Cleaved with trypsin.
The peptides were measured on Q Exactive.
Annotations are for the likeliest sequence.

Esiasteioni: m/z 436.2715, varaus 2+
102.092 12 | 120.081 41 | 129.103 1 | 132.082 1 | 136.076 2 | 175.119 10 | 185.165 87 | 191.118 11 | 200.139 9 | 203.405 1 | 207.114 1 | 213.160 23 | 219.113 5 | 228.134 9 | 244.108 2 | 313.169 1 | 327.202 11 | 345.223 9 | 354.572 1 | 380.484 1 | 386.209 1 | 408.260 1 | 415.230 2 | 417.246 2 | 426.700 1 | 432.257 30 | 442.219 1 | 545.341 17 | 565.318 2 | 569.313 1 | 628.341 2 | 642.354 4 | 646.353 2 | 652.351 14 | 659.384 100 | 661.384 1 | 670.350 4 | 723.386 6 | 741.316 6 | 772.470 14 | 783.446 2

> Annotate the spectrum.
175.119 -> y1 +R, 345.223 -> y3 +GL, 432.257 -> y4 +S, 545.341 -> y5 +I, 659.384 -> y6 +N, 772.470 -> y7 +I, 213.160 -> b2 +VI, 327.202 -> b3 +N, 415.230 -> y4-NH3, 642.354 -> y6-NH3, 185.165 -> a2, 200.139 -> int(IN-CO), 228.134 -> int(IN)

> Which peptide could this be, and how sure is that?
VINISGLR
Est. probability: 99%
Competing matches: none in contention

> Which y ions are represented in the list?
y1, y3, y4, y5, y6 and y7.

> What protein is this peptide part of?
Potassium voltage-gated channel subfamily A member 6 (Kcna6, Q61923), residues 44 to 51 (other genes whose proteins hold it: 3).

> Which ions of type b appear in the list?
b2 and b3.